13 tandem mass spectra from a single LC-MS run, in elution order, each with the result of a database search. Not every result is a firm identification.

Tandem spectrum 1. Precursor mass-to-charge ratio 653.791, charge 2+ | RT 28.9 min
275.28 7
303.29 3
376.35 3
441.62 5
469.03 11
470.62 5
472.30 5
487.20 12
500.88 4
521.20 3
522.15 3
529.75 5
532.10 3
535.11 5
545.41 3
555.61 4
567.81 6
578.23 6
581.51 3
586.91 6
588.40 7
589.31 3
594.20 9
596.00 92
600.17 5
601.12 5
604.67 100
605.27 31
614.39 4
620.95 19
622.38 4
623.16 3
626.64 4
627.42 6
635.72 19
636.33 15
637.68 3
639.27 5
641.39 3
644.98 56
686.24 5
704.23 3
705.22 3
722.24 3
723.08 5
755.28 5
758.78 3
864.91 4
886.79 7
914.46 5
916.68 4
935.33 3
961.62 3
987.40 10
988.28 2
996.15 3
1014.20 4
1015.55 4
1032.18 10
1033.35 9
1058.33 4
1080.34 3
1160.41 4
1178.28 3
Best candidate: FTATMST(ph)PDKK (confidence 75%) / FTATMS(ph)TPDKK (confidence 20%)
Marked peaks (best match):
  275.28 y2
  487.20 y4
  604.67 precursor-H3PO4^2
  639.27 b6
  644.98 precursor-H2O^2
  722.24 b7-H3PO4
  755.28 y6
  987.40 y8
  988.28 y8 M+1
  1032.18 b9
  1058.33 y9
  1160.41 b10

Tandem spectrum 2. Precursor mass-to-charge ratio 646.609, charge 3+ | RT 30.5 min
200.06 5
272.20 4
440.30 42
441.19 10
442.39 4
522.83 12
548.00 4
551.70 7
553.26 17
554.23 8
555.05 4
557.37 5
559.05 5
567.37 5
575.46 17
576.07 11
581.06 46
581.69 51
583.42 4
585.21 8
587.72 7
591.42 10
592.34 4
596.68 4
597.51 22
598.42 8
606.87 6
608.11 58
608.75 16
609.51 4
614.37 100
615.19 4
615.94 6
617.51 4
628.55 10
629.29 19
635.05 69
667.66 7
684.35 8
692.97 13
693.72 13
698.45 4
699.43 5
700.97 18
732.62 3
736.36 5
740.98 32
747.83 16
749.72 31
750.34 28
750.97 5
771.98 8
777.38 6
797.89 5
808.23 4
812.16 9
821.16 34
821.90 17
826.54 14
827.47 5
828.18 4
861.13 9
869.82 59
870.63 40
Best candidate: AQSGTDS(ph)S(ph)PEHKIPAPR (confidence 75%) / AQSGT(ph)DSS(ph)PEHKIPAPR (confidence 20%)
Marked peaks (best match):
  200.06 b2
  272.20 y2
  440.30 y4
  441.19 y4 M+1
  522.83 y9^2
  553.26 y5
  554.23 y5 M+1
  557.37 y10-H3PO4^2
  597.51 y10-H2O^2
  614.37 precursor-H3PO4^3
  629.29 b7-H3PO4 or b11^2
  693.72 b12^2
  698.45 y12-H3PO4^2
  700.97 b13-H3PO4^2
  740.98 b13-H2O^2
  749.72 b13^2 or b14-H3PO4^2
  777.38 y14-H3PO4^2
  797.89 y13^2
  821.16 y15-H3PO4^2
  826.54 y14^2
  869.82 y15^2

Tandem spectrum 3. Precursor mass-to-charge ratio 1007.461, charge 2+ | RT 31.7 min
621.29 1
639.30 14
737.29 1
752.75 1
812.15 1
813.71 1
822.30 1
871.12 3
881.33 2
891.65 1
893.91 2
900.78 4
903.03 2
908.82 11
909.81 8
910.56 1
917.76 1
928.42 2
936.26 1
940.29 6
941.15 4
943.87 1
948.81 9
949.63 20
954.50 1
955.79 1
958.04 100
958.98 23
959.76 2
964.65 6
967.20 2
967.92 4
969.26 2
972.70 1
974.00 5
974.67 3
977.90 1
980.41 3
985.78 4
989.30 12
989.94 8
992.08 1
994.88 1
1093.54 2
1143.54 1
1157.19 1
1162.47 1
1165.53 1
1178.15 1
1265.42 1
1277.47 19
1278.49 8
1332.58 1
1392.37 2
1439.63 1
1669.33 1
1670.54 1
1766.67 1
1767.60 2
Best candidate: GTSRPGT(ph)PSAEAASTSSTLR (confidence 45%) / GTS(ph)RPGTPSAEAASTSSTLR (confidence 40%) / GT(ph)SRPGTPSAEAASTSSTLR (confidence 5%)
Marked peaks (best match):
  639.30 b7-H3PO4
  958.04 precursor-H3PO4^2
  1165.53 b13-H3PO4
  1277.47 y13
  1278.49 y13 M+1

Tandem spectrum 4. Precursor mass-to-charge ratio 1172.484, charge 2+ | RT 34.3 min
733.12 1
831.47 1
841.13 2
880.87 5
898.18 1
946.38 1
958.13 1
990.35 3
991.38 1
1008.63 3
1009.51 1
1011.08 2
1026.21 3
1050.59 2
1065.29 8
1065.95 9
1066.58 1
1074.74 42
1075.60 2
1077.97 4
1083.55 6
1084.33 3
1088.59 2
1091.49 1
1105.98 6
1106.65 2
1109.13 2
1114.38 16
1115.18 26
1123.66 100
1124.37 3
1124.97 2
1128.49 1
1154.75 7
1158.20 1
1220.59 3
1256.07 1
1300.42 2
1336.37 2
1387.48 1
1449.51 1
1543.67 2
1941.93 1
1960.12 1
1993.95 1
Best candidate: TNS(ph)SDSERS(ph)PDLGHSTQIPR (confidence 40%) / TNSS(ph)DSERS(ph)PDLGHSTQIPR (confidence 30%) / T(ph)NSSDSERS(ph)PDLGHSTQIPR (confidence 10%)
Marked peaks (best match):
  880.87 y15^2
  990.35 y9-H2O
  991.38 y9-H2O M+1
  1008.63 y9
  1009.51 y9 M+1
  1026.21 b9-H3PO4
  1065.29 y18^2
  1106.65 y10-NH3
  1124.37 b9
  1220.59 y11
  1336.37 b11
  1449.51 b12
  1543.67 y13

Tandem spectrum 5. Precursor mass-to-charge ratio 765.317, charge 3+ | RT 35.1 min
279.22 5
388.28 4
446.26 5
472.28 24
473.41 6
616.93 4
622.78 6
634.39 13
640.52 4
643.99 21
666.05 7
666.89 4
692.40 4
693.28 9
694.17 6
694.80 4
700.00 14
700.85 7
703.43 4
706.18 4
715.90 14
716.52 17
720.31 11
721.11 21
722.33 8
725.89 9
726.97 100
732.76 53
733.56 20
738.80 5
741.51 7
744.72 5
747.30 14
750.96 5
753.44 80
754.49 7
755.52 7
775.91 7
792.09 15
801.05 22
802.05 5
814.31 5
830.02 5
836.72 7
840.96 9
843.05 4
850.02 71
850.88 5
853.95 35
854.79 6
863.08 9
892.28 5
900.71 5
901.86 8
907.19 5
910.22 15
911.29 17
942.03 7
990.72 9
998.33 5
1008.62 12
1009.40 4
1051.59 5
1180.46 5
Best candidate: MFDTTPHSGRSS(ph)PSSS(ph)PSLR (confidence 45%) / MFDTTPHSGRS(ph)SPSSS(ph)PSLR (confidence 10%) / MFDTTPHSGRSS(ph)PS(ph)SSPSLR (confidence 10%) / MFDTTPHSGRSS(ph)PSS(ph)SPSLR (confidence 10%)
Marked peaks (best match):
  279.22 b2
  472.28 y4
  473.41 y4 M+1
  634.39 y17^3
  643.99 b12-H3PO4^2
  692.40 b13-H3PO4^2
  693.28 b6
  741.51 b13^2
  801.05 y15-H3PO4^2 or y14^2
  840.96 y15-H2O^2
  850.02 y15^2
  863.08 b16-H3PO4^2
  892.28 y8-H2O
  901.86 y17-H3PO4^2
  910.22 y8
  911.29 b17-H3PO4^2
  1008.62 y18^2

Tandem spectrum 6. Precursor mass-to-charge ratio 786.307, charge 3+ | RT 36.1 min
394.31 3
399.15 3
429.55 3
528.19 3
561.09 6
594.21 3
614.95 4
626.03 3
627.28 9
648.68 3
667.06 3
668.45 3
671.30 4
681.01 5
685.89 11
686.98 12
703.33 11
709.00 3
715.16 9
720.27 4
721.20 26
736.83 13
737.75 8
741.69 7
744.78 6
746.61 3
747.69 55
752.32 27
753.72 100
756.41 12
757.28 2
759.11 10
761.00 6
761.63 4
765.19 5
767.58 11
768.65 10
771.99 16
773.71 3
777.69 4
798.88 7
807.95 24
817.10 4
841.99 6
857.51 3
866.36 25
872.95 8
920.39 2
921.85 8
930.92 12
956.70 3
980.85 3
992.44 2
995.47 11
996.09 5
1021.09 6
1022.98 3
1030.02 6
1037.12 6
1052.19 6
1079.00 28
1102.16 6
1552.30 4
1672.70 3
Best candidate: SLS(ph)EEVESS(ph)EGEEHPGMHVK (confidence 60%) / SLS(ph)EEVES(ph)SEGEEHPGMHVK (confidence 30%)
Marked peaks (best match):
  399.15 b4-H3PO4
  528.19 b5-H3PO4
  561.09 y10^2
  627.28 b6-H3PO4
  668.45 y6
  703.33 b12-H2O^2 or y13-H3PO4^2
  709.00 y12^2
  752.32 y13^2
  753.72 precursor-H3PO4^3
  756.41 b7-H3PO4
  757.28 b7-H3PO4 M+1
  807.95 y14-H2O^2
  866.36 y15^2
  930.92 y16^2
  995.47 y17^2
  1030.02 y18-H3PO4^2
  1079.00 y18^2

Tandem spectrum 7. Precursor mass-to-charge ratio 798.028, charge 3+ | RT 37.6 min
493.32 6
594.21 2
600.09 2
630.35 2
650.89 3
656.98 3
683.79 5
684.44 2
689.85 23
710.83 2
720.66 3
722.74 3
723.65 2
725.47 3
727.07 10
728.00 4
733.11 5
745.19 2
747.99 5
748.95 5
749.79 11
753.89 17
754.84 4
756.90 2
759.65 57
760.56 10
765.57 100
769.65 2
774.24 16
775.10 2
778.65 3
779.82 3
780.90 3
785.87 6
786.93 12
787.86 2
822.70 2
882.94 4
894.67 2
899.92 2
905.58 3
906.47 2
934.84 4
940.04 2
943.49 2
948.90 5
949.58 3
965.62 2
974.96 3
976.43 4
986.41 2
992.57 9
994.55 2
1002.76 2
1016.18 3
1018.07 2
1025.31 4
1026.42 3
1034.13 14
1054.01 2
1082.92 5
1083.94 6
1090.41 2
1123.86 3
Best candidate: NLT(ph)SSS(ph)LNDISDKPEKDQLK (confidence 45%) / NLT(ph)SS(ph)SLNDISDKPEKDQLK (confidence 30%) / NLTS(ph)SS(ph)LNDISDKPEKDQLK (confidence 10%) / NLTS(ph)S(ph)SLNDISDKPEKDQLK (confidence 10%)
Marked peaks (best match):
  650.89 y11^2
  689.85 y18-H3PO4^3
  905.58 y15^2
  943.49 y17-H3PO4^2
  992.57 y17^2
  1018.07 b18-H3PO4^2
  1034.13 y18-H3PO4^2

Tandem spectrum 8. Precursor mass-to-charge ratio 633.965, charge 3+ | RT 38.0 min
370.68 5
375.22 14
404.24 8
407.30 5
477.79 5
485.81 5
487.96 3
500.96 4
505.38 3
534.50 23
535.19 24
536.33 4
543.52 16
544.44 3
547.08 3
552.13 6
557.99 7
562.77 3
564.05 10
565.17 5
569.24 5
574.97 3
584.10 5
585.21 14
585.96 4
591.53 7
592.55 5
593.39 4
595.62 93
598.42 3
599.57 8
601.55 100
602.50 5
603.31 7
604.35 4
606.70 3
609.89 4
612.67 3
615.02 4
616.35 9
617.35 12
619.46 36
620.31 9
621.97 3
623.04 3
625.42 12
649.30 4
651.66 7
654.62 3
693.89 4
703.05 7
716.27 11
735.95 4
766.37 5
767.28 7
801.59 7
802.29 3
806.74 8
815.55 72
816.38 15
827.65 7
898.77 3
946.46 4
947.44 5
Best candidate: ISS(ph)KS(ph)PGHMVILNQTK (confidence 55%) / IS(ph)SKS(ph)PGHMVILNQTK (confidence 35%) / IS(ph)S(ph)KSPGHMVILNQTK (confidence 5%)
Marked peaks (best match):
  543.52 b9^2
  585.21 y5-H2O or b15^3
  601.55 precursor-H3PO4^3
  603.31 y5
  619.46 y11^2
  716.27 y6
  815.55 y7
  816.38 y7 M+1
  946.46 y8

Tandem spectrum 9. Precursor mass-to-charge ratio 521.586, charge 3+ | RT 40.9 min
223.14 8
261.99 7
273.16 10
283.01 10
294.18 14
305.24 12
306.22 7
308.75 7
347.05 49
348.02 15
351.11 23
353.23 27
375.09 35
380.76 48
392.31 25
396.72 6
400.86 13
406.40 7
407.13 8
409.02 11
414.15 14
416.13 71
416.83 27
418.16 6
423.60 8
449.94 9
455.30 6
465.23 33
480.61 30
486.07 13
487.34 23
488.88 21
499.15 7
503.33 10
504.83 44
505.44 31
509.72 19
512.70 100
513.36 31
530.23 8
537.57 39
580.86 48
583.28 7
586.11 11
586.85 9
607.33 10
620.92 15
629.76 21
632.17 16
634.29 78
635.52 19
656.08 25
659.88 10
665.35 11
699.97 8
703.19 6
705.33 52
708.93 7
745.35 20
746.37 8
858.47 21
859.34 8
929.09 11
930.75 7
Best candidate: KTGS(ph)YGALAEISASK (confidence 65%) / KT(ph)GSYGALAEISASK (confidence 30%)
Marked peaks (best match):
  305.24 y3
  353.23 y7^2
  380.76 b8-H3PO4^2
  392.31 y4
  465.23 b9^2
  487.34 y5-H2O
  505.44 y5
  537.57 b11-H3PO4^2
  580.86 b12-H3PO4^2
  620.92 b12-H2O^2
  629.76 b12^2 or y12-H2O^2
  634.29 y6
  659.88 b14-H3PO4^2
  665.35 b13^2
  699.97 b14-H2O^2
  705.33 y7
  745.35 b7
  746.37 b7 M+1
  858.47 b8
  859.34 b8 M+1

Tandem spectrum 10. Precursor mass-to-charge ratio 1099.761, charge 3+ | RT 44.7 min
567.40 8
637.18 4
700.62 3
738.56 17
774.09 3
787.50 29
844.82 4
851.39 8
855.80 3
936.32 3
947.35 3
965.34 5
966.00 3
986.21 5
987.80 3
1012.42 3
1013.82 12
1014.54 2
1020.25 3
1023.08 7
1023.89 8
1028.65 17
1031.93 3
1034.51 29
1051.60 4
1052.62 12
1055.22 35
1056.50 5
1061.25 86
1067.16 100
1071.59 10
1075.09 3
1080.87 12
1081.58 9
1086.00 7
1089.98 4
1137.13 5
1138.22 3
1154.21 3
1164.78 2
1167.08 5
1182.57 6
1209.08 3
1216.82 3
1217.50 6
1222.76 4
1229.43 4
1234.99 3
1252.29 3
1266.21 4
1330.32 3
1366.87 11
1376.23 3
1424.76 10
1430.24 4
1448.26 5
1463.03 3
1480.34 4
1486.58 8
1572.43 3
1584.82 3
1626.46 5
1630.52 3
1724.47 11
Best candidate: GPAGS(ph)PC(cam)EEGDDVEEDGTS(ph)DLRDEASSVTR (confidence 25%) / GPAGS(ph)PC(cam)EEGDDVEEDGTSDLRDEASS(ph)VTR (confidence 20%) / GPAGS(ph)PC(cam)EEGDDVEEDGTSDLRDEAS(ph)SVTR (confidence 20%) / GPAGS(ph)PC(cam)EEGDDVEEDGT(ph)SDLRDEASSVTR (confidence 15%)
Marked peaks (best match):
  567.40 y10^2
  738.56 y14-H3PO4^2
  787.50 y14^2
  844.82 y15^2
  947.35 b9-H2O
  965.34 b9
  1023.89 y18^2
  1031.93 y19-H3PO4^2
  1067.16 precursor-H3PO4^3
  1080.87 y19^2 or y29^3
  1167.08 y21^2
  1182.57 y22-H3PO4^2
  1217.50 b22^2
  1252.29 b12
  1366.87 y24-H2O^2 or b25-NH3^2
  1424.76 y25^2
  1626.46 b16-H3PO4
  1724.47 b16

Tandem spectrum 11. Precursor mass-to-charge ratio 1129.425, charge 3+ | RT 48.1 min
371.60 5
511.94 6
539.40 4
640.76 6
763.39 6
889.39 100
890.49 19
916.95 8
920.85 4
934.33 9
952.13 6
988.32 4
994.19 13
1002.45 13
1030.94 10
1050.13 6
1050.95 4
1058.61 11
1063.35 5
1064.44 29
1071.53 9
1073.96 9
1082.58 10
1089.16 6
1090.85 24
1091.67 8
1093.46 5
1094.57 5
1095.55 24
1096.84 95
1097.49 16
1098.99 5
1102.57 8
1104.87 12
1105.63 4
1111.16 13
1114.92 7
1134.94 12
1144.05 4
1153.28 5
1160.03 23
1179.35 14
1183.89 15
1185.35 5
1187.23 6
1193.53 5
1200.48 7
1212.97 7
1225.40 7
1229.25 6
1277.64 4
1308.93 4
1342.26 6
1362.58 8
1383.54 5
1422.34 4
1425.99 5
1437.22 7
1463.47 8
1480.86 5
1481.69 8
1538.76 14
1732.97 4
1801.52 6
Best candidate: YFDT(ph)NSEIEEES(ph)EEDEDYIPSEDWKK (confidence 30%) / YFDT(ph)NS(ph)EIEEESEEDEDYIPSEDWKK (confidence 25%) / YFDTNS(ph)EIEEES(ph)EEDEDYIPSEDWKK (confidence 15%) / YFDTNSEIEEES(ph)EEDEDY(ph)IPSEDWKK (confidence 5%)
Marked peaks (best match):
  640.76 y10^2
  889.39 y7
  890.49 y7 M+1
  1002.45 y8
  1030.94 y16-H2O^2
  1050.13 b8
  1050.95 b8 M+1
  1095.55 y17-H2O^2
  1096.84 precursor-H3PO4^3
  1104.87 y17^2
  1111.16 b17^2
  1144.05 b18-H3PO4^2
  1160.03 y18-H2O^2
  1179.35 b9
  1183.89 b18-H2O^2
  1200.48 b19-H3PO4^2
  1225.40 y19^2
  1463.47 b23^2
  1480.86 y23^2
  1538.76 y24^2

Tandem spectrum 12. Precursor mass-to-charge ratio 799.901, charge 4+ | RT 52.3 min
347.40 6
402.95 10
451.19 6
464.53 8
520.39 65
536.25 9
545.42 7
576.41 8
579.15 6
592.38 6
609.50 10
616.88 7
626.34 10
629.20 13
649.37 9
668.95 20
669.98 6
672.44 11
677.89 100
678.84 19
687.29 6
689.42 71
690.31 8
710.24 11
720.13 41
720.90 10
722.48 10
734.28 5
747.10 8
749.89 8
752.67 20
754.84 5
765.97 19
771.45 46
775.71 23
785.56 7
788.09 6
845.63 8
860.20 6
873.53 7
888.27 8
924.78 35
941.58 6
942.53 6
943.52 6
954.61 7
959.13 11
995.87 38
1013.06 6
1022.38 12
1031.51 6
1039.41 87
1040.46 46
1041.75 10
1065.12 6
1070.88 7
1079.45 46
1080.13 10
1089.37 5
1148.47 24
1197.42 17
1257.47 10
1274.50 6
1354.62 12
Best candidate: DPPRLPQPPALS(ph)PTSLHSADPPPVLTMER (confidence 90%)
Marked peaks:
  402.95 b7^2
  451.19 b8^2
  520.39 y9^2
  536.25 y4
  579.15 b5
  616.88 y17^3
  626.34 b12-H3PO4^2
  629.20 b17^3
  649.37 y5
  672.44 y18^3
  710.24 y19^3
  720.13 b20^3 or b21-H3PO4^3
  752.67 b21^3
  775.71 precursor-H3PO4^4
  845.63 y7
  924.78 y17^2
  959.13 y18-H3PO4^2
  995.87 y27^3
  1013.06 b19-H2O^2
  1039.41 y9
  1040.46 y9 M+1
  1079.45 b20^2 or b21-H3PO4^2
  1148.47 y21^2 or y22-H3PO4^2
  1197.42 y22^2

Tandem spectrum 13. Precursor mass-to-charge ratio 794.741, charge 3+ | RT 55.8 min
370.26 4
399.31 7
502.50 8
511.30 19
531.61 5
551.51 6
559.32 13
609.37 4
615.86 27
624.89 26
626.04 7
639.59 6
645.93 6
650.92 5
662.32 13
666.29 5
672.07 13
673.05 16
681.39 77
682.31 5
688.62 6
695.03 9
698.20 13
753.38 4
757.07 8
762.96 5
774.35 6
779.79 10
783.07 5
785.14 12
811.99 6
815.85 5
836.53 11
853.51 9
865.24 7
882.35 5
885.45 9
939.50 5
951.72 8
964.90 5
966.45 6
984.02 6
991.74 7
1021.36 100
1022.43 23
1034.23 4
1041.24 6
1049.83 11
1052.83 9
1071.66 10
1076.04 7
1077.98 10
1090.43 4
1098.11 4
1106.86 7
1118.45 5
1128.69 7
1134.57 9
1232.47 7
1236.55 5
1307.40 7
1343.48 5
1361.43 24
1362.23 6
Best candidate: LLDYSDKQATLIPDDLFDATK (confidence 90%)
Marked peaks:
  511.30 y9^2
  681.39 b12^2
  774.35 y14^2
  939.50 y17^2
  1021.36 y9
  1022.43 y9 M+1
  1134.57 y10
  1361.43 b12

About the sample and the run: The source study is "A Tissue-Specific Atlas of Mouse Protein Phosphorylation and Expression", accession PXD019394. Organism(s): Mus musculus. Recorded for this sample: run type: fraction series; material: testis; extract: phosphopeptides, SCX-IMAC enrichment; fraction: 9. The proteins were cleaved with trypsin. Precursors were fragmented using CID; instrument: LTQ Orbitrap. MS2 resolution: low (0.5 m/z tolerance).